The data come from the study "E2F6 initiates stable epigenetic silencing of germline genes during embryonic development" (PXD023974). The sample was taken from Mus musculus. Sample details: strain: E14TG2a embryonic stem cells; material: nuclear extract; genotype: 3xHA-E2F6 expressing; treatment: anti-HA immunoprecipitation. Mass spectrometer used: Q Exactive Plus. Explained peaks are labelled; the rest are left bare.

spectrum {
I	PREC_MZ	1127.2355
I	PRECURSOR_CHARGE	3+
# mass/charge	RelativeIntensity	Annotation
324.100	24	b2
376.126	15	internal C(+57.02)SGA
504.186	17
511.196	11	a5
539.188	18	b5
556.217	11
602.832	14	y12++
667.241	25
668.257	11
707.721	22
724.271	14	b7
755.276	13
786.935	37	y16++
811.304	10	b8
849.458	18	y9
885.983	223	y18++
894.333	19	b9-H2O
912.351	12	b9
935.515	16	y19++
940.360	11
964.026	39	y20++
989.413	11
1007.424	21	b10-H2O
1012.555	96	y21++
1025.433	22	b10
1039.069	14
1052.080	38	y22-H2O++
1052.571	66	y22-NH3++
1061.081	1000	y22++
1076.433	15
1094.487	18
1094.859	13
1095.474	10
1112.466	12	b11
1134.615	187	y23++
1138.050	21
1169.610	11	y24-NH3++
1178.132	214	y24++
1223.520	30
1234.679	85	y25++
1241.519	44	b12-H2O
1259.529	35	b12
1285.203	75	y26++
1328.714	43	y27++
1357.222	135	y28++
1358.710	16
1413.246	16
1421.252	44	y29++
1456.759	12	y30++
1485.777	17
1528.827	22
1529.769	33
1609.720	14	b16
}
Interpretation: YC(+57.02)SGAQGSTLSFPPGVPTPTAVAQRPAPSGPAPR (confidence 99%)
Cleavages seen: 17 of 33; From protein: INO80 complex subunit B (Ino80b, Q99PT3); Protein positions: 294-327